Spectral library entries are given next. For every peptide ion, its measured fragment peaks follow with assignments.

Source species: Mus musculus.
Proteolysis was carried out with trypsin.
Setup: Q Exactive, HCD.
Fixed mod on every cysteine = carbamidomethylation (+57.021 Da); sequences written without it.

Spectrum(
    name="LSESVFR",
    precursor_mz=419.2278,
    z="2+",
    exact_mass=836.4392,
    MZ=np.array([60.045,70.066,71.086,72.081,84.045,84.081,85.102,86.097,89.098,101.071,102.055,110.071,120.081,129.066,129.102,130.065,130.086,135.122,136.106,143.118,147.113,149.023,153.132,155.082,155.117,158.092,159.092,171.076,173.128,175.118,183.112,189.087,199.071,199.181,201.123,217.081,225.098,227.175,229.118,266.217,268.160,305.160,312.154,322.185,323.238,330.165,345.178,372.846,379.301,390.856,398.689,421.256,442.206,443.248,492.385,508.286,610.385,619.318,621.426,637.329,706.348,708.458,720.389,724.360]),
    rel=np.array([3,14,7,12,3,5,4,100,3,28,7,3,6,14,4,2,3,6,5,9,4,6,11,3,3,2,3,4,16,11,5,5,3,2,31,8,2,3,2,11,2,5,2,5,2,7,2,2,4,2,2,3,2,4,6,15,8,3,2,18,3,6,3,22]),
    ann=["Imm-S","","","Imm-V","Imm-E-H2O","","","Imm-L/I","","","Imm-E","","Imm-F","","","","","","","","","","","","","y1-NH3+","","","a2+","y1+","b2-H2O+","int. SE-CO","int. SE-H2O","","b2+","int. SE","","","","","","y2-NH3+","b3-H2O+","y2+","","b3+","","","","","","y3+","","","","y4+","","y5-H2O+","","y5+","y6-H2O+","","","y6+"]
)
Reliability: 99%